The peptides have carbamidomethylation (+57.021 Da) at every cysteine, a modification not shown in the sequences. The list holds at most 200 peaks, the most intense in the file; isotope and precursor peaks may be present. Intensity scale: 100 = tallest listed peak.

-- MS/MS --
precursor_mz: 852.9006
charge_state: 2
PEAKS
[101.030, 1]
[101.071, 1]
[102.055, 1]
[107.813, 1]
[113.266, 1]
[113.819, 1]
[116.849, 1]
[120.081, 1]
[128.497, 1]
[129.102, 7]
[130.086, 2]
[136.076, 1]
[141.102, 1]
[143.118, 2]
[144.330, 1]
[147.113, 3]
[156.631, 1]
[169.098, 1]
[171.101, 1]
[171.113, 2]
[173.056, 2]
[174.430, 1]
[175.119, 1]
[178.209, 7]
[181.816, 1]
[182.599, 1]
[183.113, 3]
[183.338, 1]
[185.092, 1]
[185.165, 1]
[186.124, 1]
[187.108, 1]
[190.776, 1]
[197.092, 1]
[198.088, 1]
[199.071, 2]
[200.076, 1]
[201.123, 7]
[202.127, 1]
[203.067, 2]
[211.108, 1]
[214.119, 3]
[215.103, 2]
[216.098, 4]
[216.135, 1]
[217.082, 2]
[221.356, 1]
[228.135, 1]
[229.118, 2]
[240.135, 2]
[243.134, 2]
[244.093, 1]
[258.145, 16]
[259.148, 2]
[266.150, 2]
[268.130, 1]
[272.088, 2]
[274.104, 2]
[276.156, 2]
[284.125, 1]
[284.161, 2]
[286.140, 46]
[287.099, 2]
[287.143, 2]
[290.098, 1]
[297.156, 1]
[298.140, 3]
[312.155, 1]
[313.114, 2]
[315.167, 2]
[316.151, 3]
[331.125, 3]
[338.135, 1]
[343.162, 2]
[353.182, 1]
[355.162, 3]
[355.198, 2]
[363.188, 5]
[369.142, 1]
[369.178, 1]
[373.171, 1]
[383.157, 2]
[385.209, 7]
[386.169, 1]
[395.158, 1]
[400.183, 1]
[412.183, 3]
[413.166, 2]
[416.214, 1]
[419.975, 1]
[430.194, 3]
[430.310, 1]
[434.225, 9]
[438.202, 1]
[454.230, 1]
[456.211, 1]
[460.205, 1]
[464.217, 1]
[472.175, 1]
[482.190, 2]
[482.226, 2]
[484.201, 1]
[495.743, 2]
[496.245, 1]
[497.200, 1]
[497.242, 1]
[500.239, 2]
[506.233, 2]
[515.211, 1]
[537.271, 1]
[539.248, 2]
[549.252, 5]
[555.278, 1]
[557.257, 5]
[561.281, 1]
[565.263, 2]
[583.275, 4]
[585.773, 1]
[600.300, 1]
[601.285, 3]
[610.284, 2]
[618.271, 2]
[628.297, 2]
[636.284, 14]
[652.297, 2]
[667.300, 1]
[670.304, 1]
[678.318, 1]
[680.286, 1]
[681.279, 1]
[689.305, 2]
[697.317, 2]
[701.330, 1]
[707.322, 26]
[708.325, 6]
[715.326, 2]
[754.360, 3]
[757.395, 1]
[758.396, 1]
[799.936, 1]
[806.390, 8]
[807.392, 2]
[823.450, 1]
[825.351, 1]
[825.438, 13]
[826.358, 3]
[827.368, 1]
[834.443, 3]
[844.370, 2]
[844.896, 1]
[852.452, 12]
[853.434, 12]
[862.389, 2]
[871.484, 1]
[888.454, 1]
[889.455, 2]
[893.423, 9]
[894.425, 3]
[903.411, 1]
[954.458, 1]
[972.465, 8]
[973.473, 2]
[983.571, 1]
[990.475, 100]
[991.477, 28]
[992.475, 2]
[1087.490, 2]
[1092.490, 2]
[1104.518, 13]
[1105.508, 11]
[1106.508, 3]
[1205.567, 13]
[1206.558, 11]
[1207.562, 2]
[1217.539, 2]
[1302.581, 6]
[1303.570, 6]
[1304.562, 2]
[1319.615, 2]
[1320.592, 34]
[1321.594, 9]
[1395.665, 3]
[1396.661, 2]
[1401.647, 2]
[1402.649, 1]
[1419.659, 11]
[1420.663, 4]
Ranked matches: {"DGIVN[+0.9840]TNPSVASDASEK": 0.99}
Formula: C69H113N19O31; Theoretical neutral mass: 1703.7850 Da; Precursor error: +1.0 ppm; Matched intensity: 73%; Bond coverage: 15 of 16; Neutral mass: 1703.787 Da; Order taken from the database: D1-G2
What each peak is: 147.113: y1, 276.156: y2, 363.188: y3, 434.225: y4, 549.252: y5, 636.284: y6, 707.322: y7, 806.390: y8, 893.423: y9, 990.475: y10, 495.743: y10++, 1104.518: y11, 1205.567: y12, 1320.592: y13, 1419.659: y14, 173.056: b2, 286.140: b3, 385.209: b4, 500.239: b5, 601.285: b6, 715.326: b7, 129.102: y1-H2O, 130.086: y1-NH3, 416.214: y4-H2O, 618.271: y6-H2O, 689.305: y7-H2O, 972.465: y10-H2O, 1087.490: y11-NH3, 1302.581: y13-H2O, 1401.647: y14-H2O, 701.330: y14-H2O++, 268.130: b3-H2O, 482.226: b5-H2O, 583.275: b6-H2O, 697.317: b7-H2O, 258.145: a3, 143.118: internal-GI-CO, 169.098: internal-SV-H2O, 171.113: internal-GI, 185.092: internal-PS, 187.108: internal-SV, 198.088: internal-TN-H2O, 199.071: internal-N[+0.9840]T-H2O, 203.067: internal-SD, 215.103: internal-VN[+0.9840], 216.098: internal-TN, 217.082: internal-N[+0.9840]T, 266.150: internal-PSV-H2O, 274.104: internal-ASD, 284.161: internal-PSV, 298.140: internal-VN[+0.9840]T-H2O, 313.114: internal-N[+0.9840]TN-H2O, 316.151: internal-VN[+0.9840]T, 331.125: internal-N[+0.9840]TN, 355.198: internal-PSVA, 373.171: internal-VASD, 400.183: internal-TNPS, 430.194: internal-VN[+0.9840]TN, 557.257: internal-PSVASD, 102.055: immonium E, 259.148: a3 isotope, 287.143: b3 isotope, 496.245: y10++ isotope, 708.325: y7 isotope, 807.392: y8 isotope, 894.425: y9 isotope, 973.473: y10-H2O isotope, 991.477: y10 isotope, 992.475: y10 2nd isotope, 1105.508: y11 isotope, 1106.508: y11 2nd isotope, 1206.558: y12 isotope, 1207.562: y12 2nd isotope, 1303.570: y13-H2O isotope, 1304.562: y13-H2O 2nd isotope, 1321.594: y13 isotope, 1402.649: y14-H2O isotope, 1420.663: y14 isotope

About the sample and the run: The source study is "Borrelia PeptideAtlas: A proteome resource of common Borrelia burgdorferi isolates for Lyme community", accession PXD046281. Source organism: Borreliella burgdorferi. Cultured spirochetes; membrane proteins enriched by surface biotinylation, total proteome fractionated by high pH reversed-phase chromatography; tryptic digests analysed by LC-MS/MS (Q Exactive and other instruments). Sample conditions: run type: fraction series; strain: B31-5A4; extract: total proteome, high pH reversed-phase fractionation; fraction: fraction 6.